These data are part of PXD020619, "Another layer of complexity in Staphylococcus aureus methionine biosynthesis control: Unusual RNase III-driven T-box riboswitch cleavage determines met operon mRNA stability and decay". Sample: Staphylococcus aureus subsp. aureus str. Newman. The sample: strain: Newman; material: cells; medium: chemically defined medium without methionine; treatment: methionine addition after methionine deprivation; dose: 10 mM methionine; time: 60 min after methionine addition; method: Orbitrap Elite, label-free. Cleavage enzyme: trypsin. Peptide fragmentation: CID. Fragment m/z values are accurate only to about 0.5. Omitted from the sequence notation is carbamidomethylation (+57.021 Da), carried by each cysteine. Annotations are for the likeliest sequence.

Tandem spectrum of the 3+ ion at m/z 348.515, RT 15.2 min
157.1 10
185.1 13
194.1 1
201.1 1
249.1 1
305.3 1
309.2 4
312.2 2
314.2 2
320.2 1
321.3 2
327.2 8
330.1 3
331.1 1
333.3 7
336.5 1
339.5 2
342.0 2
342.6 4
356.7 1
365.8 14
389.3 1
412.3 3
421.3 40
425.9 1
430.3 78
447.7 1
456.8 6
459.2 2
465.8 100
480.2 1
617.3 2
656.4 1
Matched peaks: 465.8 (y(8)^2), 430.3 (y(7)^2), 421.3 (y(7)-H2O^2), 365.8 (y(6)^2), 185.1 (b(2)), 456.8 (y(8)-H2O^2), 309.2 (y(5)^2), 342.6 (precursor-H2O^3), 314.2 (b(3)), 617.3 (y(5))
Rank 1: IAELGTM(+15.99)HR
Reliability: 0.99
Alternatives: none in contention
Modifications: oxidation on M7
Formula: C43H74N14O14S
Matched intensity: 83%
Bonds covered: 4 of 8
Organism: Staphylococcus aureus
Residues the ladder does not order: G5-R9